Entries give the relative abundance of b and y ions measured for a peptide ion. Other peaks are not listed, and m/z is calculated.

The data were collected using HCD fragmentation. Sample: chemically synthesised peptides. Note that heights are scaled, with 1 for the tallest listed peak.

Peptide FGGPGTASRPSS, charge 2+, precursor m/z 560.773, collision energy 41
205.097, 0.210 b2; 262.119, 0.050 b3; 290.135, 0.190 y3; 430.217, 0.060 y9 2+; 446.236, 0.080 y4; 533.268, 0.280 y5; 604.305, 0.530 y6; 705.353, 0.410 y7;
762.374, 1.000 y8; 859.427, 0.180 y9; 916.448, 0.120 y10; 973.470, 0.310 y11

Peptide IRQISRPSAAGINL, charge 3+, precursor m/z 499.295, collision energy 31
132.102, 0.090 y1; 246.145, 0.060 y2; 505.299, 0.050 b9 2+; 540.817, 0.090 b10 2+; 569.328, 1.000 b11 2+; 625.870, 0.380 b12 2+; 682.891, 0.480 b13 2+

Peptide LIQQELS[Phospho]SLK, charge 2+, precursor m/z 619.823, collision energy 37
147.113, 1.000 y1; 227.175, 0.520 b2; 260.197, 0.310 y2; 347.229, 0.320 y3; 355.234, 0.260 b3; 514.227, 0.250 y4; 756.354, 0.090 y6